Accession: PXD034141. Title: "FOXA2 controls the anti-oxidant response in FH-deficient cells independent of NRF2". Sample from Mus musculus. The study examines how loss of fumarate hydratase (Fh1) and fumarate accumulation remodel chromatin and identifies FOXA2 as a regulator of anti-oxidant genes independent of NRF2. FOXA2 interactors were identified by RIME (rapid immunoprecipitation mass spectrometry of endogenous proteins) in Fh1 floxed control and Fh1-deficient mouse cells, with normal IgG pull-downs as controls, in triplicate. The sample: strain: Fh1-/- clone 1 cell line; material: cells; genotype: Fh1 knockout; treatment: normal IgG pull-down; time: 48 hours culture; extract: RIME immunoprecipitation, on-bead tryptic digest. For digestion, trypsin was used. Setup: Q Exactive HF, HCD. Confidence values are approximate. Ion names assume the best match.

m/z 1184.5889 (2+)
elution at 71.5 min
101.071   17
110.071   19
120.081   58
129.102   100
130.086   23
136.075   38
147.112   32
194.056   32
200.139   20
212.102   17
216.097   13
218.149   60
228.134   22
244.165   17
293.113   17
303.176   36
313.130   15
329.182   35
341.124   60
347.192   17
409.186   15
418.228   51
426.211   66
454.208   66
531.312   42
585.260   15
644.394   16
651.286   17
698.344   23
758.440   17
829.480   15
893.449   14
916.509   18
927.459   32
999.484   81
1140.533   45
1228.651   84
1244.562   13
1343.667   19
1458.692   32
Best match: not identified
Observed mass: 2367.163 Da